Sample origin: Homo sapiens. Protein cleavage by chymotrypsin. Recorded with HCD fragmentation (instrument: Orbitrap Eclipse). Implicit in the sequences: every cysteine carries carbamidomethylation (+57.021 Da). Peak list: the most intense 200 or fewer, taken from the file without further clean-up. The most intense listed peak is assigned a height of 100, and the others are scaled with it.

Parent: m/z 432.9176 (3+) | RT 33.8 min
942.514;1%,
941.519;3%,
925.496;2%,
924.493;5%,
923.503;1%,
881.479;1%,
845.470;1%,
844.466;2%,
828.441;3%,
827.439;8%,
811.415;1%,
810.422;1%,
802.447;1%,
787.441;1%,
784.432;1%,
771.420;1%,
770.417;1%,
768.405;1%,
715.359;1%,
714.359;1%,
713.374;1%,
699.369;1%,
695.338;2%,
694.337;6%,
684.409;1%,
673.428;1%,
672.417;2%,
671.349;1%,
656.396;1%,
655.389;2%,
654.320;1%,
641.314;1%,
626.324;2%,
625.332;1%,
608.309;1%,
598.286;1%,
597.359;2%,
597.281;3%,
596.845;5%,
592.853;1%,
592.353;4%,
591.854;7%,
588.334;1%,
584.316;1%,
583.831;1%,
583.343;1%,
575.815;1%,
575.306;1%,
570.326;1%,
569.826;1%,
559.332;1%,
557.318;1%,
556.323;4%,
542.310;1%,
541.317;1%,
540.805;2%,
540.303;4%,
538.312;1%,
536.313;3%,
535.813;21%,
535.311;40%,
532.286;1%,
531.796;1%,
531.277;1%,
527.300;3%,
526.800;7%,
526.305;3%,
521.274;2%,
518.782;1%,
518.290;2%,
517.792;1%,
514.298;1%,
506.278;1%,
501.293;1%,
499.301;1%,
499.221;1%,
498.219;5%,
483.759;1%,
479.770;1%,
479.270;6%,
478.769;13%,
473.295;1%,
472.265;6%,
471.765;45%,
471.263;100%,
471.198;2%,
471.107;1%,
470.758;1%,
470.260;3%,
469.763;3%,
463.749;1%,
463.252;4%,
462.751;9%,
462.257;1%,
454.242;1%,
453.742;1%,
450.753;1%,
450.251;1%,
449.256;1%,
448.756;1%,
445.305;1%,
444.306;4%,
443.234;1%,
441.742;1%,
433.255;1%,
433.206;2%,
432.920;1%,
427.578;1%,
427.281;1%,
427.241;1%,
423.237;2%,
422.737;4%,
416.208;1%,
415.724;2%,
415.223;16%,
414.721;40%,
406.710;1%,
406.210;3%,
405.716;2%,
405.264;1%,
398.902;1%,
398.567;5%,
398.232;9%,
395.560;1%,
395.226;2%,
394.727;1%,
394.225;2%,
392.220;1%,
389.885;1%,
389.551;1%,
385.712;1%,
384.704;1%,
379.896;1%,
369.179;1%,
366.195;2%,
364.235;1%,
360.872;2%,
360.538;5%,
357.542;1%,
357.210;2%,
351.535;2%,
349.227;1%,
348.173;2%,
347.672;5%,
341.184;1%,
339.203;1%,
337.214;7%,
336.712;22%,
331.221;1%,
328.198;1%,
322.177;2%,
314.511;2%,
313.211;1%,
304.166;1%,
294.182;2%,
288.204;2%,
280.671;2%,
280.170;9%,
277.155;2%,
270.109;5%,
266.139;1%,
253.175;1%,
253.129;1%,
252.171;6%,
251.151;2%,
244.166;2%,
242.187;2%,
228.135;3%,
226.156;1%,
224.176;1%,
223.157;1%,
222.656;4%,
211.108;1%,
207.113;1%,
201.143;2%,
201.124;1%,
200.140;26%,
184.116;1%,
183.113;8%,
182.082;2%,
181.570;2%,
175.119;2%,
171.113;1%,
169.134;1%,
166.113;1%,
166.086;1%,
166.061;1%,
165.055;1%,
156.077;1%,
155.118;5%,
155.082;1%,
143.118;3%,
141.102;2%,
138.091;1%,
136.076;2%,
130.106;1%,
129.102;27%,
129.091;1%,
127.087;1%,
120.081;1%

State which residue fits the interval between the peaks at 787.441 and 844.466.
The spacing comes out at 57.025. That corresponds to glycine (G), residue mass 57.021.

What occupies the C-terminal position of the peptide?
That is leucine or isoleucine (L/I).

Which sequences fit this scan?
  NLKPGDVERRL (confidence 99%)

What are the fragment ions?
mz,ion
127.087,internal PG-CO
155.082,internal PG
200.140,a2+
201.143,a2+ M+1
211.108,b2-NH3+
222.656,y3++
223.157,y3++ M+1
226.156,internal KP
228.135,b2+
242.187,internal LK
270.109,internal PGD
288.204,y2+
304.166,b6-H2O++
313.211,internal RR
314.511,y8+++
328.198,y5-NH3++
336.712,y5++
337.214,y5++ M+1
339.203,b3-NH3+
357.210,y9+++
357.542,y9+++ M+1
369.179,internal PGDV
385.712,y6-NH3++
394.225,y6++
394.727,y6++ M+1
422.737,y7++
423.237,y7++ M+1
427.241,parent-NH3+++
427.281,y3-NH3+
427.578,parent-NH3+++ M+1
432.920,parent+++
433.255,parent+++ M+1
444.306,y3+
445.305,y3+ M+1
462.257,y8-H2O++
462.751,y8-NH3++
463.252,y8-NH3++ M+1
463.749,y8-NH3++ M+2
471.263,y8++
471.765,y8++ M+1
472.265,y8++ M+2
498.219,internal PGDVE
499.221,internal PGDVE M+1
526.305,y9-H2O++
526.800,y9-NH3++
527.300,y9-NH3++ M+1
535.311,y9++
535.813,y9++ M+1
536.313,y9++ M+2
556.323,y4-NH3+
583.343,y10-NH3++
591.854,y10++
592.353,y10++ M+1
592.853,y10++ M+2
608.309,b6-NH3+
625.332,b6+
654.320,internal PGDVER
655.389,y5-NH3+
656.396,y5-NH3+ M+1
672.417,y5+
770.417,y6-NH3+
771.420,y6-NH3+ M+1
787.441,y6+
827.439,y7-NH3+
828.441,y7-NH3+ M+1
844.466,y7+
845.470,y7+ M+1
923.503,y8-H2O+
924.493,y8-NH3+
925.496,y8-NH3+ M+1
941.519,y8+
942.514,y8+ M+1